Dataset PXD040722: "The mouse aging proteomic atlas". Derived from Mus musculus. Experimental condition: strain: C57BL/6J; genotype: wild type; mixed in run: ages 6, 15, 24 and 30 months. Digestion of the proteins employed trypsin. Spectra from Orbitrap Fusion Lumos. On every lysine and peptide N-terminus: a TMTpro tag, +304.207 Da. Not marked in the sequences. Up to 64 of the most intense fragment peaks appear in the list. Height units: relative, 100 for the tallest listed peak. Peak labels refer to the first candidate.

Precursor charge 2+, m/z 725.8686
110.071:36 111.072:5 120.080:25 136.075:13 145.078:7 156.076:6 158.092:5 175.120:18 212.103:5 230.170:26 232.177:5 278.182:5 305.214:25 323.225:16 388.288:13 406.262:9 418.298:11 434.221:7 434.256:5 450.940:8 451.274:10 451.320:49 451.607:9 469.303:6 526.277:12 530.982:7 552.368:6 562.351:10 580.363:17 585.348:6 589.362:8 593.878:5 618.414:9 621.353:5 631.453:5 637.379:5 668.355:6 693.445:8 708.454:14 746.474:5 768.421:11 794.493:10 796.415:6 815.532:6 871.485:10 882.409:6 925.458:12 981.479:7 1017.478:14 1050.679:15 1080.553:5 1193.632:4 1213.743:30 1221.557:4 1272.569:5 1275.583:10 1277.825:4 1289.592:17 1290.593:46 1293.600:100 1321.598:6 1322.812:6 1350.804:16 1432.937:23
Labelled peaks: 120.080 is immonium F | 305.214 is cleaved tag | 175.120 is y1 | 1017.478 is y8 | 526.277 is y4 | 925.458 is b5 | 768.421 is a4 | 406.262 is a1 | 796.415 is b4 | 668.355 is b3 | 158.092 is y1-NH3 | 434.256 is b1
Candidate sequences:
* ESFQEFFGR 90%
Modified residues: only the fixed ones
Molecular formula: C61[13C]7H96N14[15N]2O19
Theoretical neutral mass: 1449.7213 Da
Precursor mass error: +0.9 ppm
Matched intensity: 18%
Cleavages seen: 5 of 8
Source protein: Serum amyloid A-2 protein (Saa2, P05367)
Location: 81-89